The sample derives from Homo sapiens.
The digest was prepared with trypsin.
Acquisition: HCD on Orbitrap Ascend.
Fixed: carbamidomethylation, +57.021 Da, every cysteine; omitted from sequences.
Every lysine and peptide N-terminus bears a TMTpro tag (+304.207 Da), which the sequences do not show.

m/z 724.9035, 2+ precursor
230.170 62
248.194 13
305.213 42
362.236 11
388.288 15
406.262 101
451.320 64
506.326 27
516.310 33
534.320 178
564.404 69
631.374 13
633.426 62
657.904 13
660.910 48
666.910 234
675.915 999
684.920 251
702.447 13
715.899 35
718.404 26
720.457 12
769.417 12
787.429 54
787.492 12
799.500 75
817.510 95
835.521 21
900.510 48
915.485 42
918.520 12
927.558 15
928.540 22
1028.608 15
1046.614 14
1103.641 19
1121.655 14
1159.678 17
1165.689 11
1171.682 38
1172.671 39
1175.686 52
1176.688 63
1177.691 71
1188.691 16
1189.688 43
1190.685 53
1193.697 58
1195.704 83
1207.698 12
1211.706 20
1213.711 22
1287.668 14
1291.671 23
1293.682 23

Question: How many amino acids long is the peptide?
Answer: The peptide has 7 residues.

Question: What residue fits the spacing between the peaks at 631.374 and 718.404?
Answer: Taking the difference yields 87.030, in agreement with serine (S), residue mass 87.032.

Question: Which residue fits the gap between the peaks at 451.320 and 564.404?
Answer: Between the peaks lies a gap of 113.084, matching leucine or isoleucine (L/I), for which the residue mass is 113.084.

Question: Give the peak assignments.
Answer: 305.213 -> cleaved tag, 406.262 -> b1, 451.320 -> y1, 506.326 -> a2, 516.310 -> b2-H2O, 534.320 -> b2, 564.404 -> y2, 631.374 -> b3, 633.426 -> y3-H3PO4, 675.915 -> precursor-H3PO4^2, 715.899 -> precursor-H2O^2, 718.404 -> b4, 720.457 -> y4-H3PO4, 787.429 -> b5-H3PO4, 817.510 -> y5-H3PO4, 900.510 -> b6-H3PO4, 915.485 -> y5

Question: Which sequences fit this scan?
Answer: TQPSS(+79.97)LK
P(correct): 98%
Alternative assignments: none

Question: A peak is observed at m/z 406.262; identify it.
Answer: The peak at m/z 406.262 belongs to b1, i.e. the first residue (T), charge 1+.

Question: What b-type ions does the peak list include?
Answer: b1, b2, b3 and b4.

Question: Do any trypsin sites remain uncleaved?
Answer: None present.